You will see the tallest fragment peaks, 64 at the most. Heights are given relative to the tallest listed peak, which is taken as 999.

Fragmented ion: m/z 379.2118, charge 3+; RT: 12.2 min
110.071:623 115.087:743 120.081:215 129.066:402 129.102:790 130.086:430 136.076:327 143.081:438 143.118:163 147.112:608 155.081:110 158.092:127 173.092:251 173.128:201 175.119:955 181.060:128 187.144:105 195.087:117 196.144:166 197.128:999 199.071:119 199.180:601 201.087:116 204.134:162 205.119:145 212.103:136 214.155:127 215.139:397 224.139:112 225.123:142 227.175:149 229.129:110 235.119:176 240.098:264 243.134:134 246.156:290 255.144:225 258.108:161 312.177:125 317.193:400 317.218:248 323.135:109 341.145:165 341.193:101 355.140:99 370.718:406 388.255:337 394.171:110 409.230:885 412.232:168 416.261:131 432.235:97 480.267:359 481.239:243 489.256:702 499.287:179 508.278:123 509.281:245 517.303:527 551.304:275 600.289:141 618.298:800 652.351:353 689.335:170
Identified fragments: y1 at 175.119, y2 at 312.177, y3 at 409.230, y3 2+ at 205.119, y4 at 480.267, y5 at 551.304, y6 at 652.351, b2 at 227.175, y1-NH3 at 158.092, a2 at 199.180, imm H at 110.071
Proposed sequence: LLEQTAAPHR - 99%
PTMs: none
Monoisotopic mass: 1134.6146 Da
Error: -0.9 ppm
Matched intensity: 24%
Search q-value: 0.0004
Species: Escherichia coli
Measured neutral mass: 1134.614 Da

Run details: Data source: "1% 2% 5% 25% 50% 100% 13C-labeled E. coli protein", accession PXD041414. The biological source of the sample is Escherichia coli. Recorded for this sample: material: cells; medium: M9 minimal medium with glucose; extract: TCA-acetone protein extract, FASP tryptic digest; treatment: 13C-glucose labelling; dose: 5% 13C atom abundance. For digestion, trypsin was used. Measured on Orbitrap Fusion (HCD).